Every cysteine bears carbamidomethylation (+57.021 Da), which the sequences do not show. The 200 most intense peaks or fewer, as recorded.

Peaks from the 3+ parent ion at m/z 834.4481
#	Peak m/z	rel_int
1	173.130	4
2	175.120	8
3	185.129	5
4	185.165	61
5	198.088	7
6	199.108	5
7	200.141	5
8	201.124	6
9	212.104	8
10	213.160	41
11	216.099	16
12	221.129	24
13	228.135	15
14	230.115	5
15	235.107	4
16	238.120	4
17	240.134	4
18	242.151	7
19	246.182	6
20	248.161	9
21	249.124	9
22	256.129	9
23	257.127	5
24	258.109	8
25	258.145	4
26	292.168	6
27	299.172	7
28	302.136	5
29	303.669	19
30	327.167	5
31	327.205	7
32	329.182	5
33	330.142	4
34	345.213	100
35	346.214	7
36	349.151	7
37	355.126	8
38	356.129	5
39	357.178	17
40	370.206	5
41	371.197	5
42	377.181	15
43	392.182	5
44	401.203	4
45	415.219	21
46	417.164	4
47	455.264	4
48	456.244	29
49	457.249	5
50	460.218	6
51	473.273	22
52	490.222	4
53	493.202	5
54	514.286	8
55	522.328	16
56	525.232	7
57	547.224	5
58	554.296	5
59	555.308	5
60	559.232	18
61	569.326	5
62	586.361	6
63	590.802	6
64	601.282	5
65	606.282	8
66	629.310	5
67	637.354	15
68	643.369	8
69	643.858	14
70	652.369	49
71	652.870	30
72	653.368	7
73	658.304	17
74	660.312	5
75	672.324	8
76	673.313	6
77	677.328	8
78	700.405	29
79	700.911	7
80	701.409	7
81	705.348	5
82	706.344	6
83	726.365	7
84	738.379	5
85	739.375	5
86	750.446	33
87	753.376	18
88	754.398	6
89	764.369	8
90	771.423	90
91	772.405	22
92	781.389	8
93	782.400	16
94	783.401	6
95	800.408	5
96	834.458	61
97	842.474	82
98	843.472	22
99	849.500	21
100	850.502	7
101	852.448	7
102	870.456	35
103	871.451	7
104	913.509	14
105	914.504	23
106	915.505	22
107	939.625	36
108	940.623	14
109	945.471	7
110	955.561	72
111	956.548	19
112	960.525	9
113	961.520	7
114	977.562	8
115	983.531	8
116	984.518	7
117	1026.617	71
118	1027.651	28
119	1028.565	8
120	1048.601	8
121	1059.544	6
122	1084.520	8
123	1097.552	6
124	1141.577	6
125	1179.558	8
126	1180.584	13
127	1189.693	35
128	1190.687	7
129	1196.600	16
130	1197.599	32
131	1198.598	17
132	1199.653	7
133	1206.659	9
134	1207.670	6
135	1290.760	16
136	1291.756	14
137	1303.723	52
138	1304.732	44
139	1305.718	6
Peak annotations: 248.161 (y2) | 345.213 (y3) | 473.273 (y4) | 586.361 (y5) | 700.405 (y6) | 771.423 (y7) | 842.474 (y8) | 955.561 (y9) | 1303.723 (y12) | 213.160 (b2) | 415.219 (b4) | 514.286 (b5) | 629.310 (b6) | 870.456 (b9) | 983.531 (b10) | 327.205 (y3-H2O) | 455.264 (y4-H2O) | 456.244 (y4-NH3) | 228.135 (y4-H2O++) | 569.326 (y5-NH3) | 754.398 (y7-NH3) | 753.376 (b8-H2O) | 852.448 (b9-H2O) | 185.165 (a2) | 173.130 (internal LS-CO) | 185.129 (internal AI) | 198.088 (internal NT-H2O) | 199.108 (internal PT) | 201.124 (internal LS) | 216.099 (internal NT) | 235.107 (internal YA) | 242.151 (internal LQ) | 257.127 (internal AAN) | 258.109 (internal DAA) | 299.172 (internal ANL) | 302.136 (internal SDV) | 327.167 (internal QPT) | 329.182 (internal INT) | 330.142 (internal NTN) | 349.151 (internal NYA) | 357.178 (internal VDAA) | 370.206 (internal IAAN) | 417.164 (internal SDVD) | 493.202 (internal NTNY) | 346.214 (y3 isotope) | 457.249 (y4-NH3 isotope) | 701.409 (y6 isotope) | 843.472 (y8 isotope) | 1304.732 (y12 isotope)
Sequence: VLSDVDAAVINTNYAIAANLQPTK
Confidence: 70%
Not ruled out: VLSDVDAAVINTNYALAANLQPTK (30%)
These differ only by I and L, which have the same mass.

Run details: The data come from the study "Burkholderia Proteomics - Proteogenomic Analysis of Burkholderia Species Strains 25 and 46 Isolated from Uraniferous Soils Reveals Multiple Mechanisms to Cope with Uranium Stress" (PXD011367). The sample analysed here came from Burkholderia sp. H5.7(2011). Sample details: strain: SRS-46; genome: SAMN08567954; material: cells; treatment: uranyl nitrate; dose: 1000 µM uranium; time: 1 day; medium: 4 M medium with 0.04% yeast extract. For digestion, trypsin was used. Recorded on Q Exactive.